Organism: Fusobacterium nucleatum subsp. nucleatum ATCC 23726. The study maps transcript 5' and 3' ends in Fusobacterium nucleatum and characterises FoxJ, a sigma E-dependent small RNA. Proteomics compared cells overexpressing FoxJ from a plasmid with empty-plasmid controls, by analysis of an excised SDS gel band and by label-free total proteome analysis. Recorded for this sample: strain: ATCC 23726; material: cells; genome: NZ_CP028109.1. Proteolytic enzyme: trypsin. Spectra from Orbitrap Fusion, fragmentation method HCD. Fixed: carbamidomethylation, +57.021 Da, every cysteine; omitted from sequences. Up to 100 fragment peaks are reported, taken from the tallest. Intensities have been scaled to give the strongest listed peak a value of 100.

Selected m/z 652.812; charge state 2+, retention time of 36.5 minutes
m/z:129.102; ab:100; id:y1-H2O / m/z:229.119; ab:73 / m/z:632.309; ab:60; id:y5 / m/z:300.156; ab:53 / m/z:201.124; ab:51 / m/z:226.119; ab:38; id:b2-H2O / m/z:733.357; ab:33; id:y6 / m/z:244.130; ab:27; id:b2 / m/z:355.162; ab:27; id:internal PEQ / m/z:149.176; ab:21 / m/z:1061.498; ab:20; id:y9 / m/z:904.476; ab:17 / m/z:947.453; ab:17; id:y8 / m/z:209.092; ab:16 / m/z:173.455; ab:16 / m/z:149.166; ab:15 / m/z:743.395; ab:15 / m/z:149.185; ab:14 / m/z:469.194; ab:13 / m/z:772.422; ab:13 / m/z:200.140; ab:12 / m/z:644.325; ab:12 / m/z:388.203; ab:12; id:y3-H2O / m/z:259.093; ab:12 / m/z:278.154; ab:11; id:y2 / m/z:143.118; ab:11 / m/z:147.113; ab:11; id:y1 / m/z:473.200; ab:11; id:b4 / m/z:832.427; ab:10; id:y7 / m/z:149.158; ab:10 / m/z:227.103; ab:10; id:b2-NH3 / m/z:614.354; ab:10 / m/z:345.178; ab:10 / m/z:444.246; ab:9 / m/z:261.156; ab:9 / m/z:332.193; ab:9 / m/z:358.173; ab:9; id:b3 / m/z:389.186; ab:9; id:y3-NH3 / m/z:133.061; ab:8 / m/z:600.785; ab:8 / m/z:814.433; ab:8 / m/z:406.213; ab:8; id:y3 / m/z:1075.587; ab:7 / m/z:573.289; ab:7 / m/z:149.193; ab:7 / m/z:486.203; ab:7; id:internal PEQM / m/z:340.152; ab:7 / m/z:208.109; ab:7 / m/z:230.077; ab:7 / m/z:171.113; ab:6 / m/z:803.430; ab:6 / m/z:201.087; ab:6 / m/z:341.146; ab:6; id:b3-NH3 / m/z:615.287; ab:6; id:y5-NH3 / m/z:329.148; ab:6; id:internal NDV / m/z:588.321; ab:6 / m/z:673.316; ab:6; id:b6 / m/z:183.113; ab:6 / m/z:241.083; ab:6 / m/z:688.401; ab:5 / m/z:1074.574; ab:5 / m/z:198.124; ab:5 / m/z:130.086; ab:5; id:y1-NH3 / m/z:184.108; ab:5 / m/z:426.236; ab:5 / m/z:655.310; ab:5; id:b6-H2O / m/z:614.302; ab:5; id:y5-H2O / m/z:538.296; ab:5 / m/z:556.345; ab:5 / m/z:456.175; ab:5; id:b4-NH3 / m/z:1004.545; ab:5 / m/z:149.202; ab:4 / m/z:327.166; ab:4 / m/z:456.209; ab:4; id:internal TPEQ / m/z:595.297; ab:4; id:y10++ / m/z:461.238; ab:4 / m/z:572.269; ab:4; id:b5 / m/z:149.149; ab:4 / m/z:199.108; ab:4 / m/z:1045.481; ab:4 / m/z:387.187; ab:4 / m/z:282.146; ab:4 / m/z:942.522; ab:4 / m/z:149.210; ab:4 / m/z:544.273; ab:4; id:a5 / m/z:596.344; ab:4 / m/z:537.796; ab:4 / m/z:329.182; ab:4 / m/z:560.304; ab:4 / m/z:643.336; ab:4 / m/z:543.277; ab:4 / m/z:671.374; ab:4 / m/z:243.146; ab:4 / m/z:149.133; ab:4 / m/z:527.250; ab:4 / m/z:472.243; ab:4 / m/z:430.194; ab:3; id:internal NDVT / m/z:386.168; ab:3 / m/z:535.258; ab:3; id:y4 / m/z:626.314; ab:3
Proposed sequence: DKNDVTPEQMK [99%]
Modified residues: none; Calculated mass: 1303.6078 Da; Bonds covered: 10 of 10; Protein match: Septum site-determining protein MinD (minD, D5RC51); Residues: 94-104; Observed mass: 1303.609 Da
Likely interfering peptide: VEAVTDKVEAKN, 2+, precursor 651.85. Ions: 133.061 y1; 229.119 b2; 261.156 y2; 300.156 b3; 332.193 y3; 461.238 y4; 560.304 y5; 688.401 y6; 743.395 b7; 803.430 y7; 904.476 y8; 1074.574 y10